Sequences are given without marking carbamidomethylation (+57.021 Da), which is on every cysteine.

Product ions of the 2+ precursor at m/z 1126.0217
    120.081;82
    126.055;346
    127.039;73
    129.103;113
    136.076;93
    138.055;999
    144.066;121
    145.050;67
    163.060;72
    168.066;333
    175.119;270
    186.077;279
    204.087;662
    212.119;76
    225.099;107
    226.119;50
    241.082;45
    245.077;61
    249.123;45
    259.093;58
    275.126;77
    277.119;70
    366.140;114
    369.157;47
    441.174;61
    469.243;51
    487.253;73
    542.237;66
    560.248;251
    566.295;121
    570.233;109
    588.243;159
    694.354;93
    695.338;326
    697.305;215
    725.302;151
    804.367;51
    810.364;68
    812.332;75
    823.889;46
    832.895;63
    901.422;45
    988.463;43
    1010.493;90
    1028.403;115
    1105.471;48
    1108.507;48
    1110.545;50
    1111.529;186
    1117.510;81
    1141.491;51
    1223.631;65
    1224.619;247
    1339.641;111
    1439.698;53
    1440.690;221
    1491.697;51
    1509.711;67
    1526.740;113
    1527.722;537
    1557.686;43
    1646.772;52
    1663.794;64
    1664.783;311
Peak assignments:
y1 +R	175.119
y4 +YVE	566.295
y5 +Q	694.354
y9	1110.545
y10 +I	1223.631
y12 +TD	1439.698
y13 +S	1526.740
y14 +H	1663.794
b2 +FQ[Deamidated]	277.119
b5 +SSH	588.243
b6 +H	725.302
b7 +S	812.332
b9 +TD	1028.403
b10 +I	1141.491
b14	1557.686
y13-NH3	1509.711
y14-NH3	1646.772
y14-NH3++	823.889
b5-H2O	570.233
a2	249.123
a5	560.248
a6	697.305
precursor-NH3++	1117.510
int. Q[Deamidated]SSH	441.174
immonium F	120.081
immonium Y	136.076
Peptide: FQ[Deamidated]SSHHSTDITSLDQYVER [55%]; alternatively FQSSHHSTDITSLDQ[Deamidated]YVER [35%]
Same sequence; the site is what is uncertain.
Protein match: Endoplasmin (Hsp90b1, P08113)
Taxon: Mus musculus
Precursor neutral mass: 2250.029 Da

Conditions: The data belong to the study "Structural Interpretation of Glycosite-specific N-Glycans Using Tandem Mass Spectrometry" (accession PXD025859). The sample: organism: Mus musculus; material: brain; treatment: sialidase. Peptides were generated by digestion with trypsin. Setup: Orbitrap Fusion Lumos, HCD.